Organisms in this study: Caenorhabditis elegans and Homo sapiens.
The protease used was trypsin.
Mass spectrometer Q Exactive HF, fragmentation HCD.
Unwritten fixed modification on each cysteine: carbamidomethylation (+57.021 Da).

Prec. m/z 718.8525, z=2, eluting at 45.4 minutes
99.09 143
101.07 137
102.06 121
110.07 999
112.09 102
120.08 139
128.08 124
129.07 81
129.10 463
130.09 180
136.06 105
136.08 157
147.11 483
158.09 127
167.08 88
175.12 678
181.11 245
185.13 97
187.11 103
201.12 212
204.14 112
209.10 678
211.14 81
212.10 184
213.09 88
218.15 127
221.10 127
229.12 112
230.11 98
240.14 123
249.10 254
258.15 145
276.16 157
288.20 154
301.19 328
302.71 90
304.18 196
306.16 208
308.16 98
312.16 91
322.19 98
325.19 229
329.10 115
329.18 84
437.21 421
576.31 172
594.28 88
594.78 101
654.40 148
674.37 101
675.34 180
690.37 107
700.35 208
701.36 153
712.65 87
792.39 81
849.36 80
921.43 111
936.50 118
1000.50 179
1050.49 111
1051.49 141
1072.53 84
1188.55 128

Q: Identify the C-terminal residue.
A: Lysine (K).

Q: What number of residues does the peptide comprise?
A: The peptide is 13 residues long.

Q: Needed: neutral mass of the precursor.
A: 1435.690 Da, calculated as (m/z − 1.00728) × 2.

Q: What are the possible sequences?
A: HALDPNNIM(ox)NPGK - 0.99

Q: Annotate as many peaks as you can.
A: 110.07 imm H, 209.10 b2, 147.11 y1, 129.10 y1-H2O, 437.21 b4, 301.19 y3, 181.11 a2, 304.18 b3-H2O, 130.09 y1-NH3, 1000.50 y9, 204.14 y2, 187.11 y2-NH3, 322.19 b3

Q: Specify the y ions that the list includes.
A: y1, y2, y3 and y9.

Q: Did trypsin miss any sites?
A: Missed sites: 0.

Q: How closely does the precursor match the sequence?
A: Calculation gives m/z 718.8512, hence an error of +1.8 ppm.